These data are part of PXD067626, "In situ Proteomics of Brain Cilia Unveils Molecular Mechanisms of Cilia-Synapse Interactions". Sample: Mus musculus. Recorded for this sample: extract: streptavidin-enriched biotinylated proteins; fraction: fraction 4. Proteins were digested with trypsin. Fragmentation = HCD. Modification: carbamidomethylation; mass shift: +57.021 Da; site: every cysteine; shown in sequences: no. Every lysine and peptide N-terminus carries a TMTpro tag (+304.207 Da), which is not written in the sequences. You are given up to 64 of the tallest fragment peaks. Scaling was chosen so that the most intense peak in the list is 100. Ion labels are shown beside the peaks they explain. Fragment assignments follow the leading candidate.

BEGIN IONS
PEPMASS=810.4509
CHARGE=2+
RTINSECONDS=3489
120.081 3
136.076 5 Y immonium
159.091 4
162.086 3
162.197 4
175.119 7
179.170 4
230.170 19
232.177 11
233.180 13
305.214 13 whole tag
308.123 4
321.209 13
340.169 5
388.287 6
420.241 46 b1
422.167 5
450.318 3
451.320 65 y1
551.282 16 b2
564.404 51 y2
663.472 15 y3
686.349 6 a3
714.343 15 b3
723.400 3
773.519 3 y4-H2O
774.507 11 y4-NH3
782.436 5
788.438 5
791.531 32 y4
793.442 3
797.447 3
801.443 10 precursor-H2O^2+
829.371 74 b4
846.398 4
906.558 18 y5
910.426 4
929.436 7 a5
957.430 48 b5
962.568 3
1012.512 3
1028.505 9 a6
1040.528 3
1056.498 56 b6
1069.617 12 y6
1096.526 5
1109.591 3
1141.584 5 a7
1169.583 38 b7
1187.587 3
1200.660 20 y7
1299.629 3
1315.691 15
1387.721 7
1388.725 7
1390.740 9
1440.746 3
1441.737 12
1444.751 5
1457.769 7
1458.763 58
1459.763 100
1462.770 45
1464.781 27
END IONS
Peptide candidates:
1. DMYDQVLK [firm, 99%]
Mods: only the fixed ones | Precursor mass error: -0.8 ppm | Bond coverage: 7 of 7 | Residues the ladder does not order: none